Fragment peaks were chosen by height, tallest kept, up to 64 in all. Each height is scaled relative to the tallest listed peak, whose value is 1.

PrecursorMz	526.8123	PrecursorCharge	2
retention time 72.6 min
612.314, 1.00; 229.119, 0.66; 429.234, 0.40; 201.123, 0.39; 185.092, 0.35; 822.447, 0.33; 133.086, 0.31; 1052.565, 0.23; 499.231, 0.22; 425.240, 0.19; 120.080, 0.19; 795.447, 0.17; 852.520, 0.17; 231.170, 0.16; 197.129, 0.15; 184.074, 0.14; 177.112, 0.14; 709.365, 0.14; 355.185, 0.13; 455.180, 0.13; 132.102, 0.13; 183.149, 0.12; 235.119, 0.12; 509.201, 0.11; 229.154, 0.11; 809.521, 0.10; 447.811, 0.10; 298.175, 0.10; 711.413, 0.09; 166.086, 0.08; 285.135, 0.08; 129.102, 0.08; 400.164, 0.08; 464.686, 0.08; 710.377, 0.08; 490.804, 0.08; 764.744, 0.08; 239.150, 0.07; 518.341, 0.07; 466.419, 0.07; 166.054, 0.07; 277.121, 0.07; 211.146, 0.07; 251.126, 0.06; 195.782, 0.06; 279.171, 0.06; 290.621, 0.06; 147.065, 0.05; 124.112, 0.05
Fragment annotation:
imm F 120.080
y2 231.170
b2 285.135
b6²⁺ 355.185
b3 400.164
int. DVIP 425.240
b4 499.231
b5 612.314
b6 709.365
b7 822.447
Proposed peptides:
- HFDVIPILV 0.99
Molecular formula: C52H81N11O12
Precursor mass error: +3.3 ppm
Intensity explained: 32%
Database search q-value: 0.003
Source protein: Radial spoke head 14 homolog (RSPH14, Q9UHP6)
Organism: Homo sapiens
Observed mass: 1051.610 Da
Order not shown by the fragments: H1-F2, L8-V9

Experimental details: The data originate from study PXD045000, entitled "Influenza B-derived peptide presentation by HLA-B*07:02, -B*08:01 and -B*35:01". Taxon: Homo sapiens. Recorded for this sample: strain: C1R.B*07:02; material: B-lymphoblastoid cells; genotype: transfected with HLA-B*07:02; treatment: uninfected; extract: HLA class I peptides immunopurified with W6/32 antibody; fraction: pool 5. No protease digestion was performed before the peptides were measured. Instrument for these spectra: Q Exactive.